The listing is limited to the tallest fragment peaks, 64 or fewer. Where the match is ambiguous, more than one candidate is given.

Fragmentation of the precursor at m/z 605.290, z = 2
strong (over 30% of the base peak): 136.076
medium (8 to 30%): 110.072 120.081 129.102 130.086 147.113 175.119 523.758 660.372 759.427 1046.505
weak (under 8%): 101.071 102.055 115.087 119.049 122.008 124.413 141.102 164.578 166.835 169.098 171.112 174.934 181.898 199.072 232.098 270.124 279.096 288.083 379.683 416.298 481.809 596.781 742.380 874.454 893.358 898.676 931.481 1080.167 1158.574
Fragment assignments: 102.055 -> imm E | 136.076 -> imm Y | 175.119 -> y1 | 279.096 -> b2 | 288.083 -> internal-N[Deamidated]GD | 416.298 -> y3 | 523.758 -> y9²⁺ | 596.781 -> precursor-NH3²⁺ | 660.372 -> y5 | 759.427 -> y6 | 874.454 -> y7 | 931.481 -> y8 | 1046.505 -> y9
Rank 1: YN[Deamidated]GDVEDIKR (99%)
Modifications: deamidation on N2 | Elemental formula: C51H80N14O20 | Matched intensity: 56% | Protein match: LIM domain only protein 7 (LMO7, Q8WWI1) | Protein positions: 939-948 | Organism: Homo sapiens | Observed mass: 1208.565 Da

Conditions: Sample source (organism): Homo sapiens. FFPE slices deparaffinised, lysed in SDS/DTT, mixed with super-SILAC standard, FASP trypsin digestion, six-fraction SAX (pH 11–3), C18 StageTips; nanoLC on 50 cm C18 column, Q Exactive data-dependent HCD (top10 batch 1, top5 batch 2). Sample conditions: material: formalin-fixed paraffin-embedded tumor tissue; clinical group: diffuse large B-cell lymphoma; mixed: patient tumor and super-SILAC cell line standard; extract: tryptic peptides, strong anion exchange fractionation. Digestion protease: trypsin. Spectra were acquired by HCD fragmentation.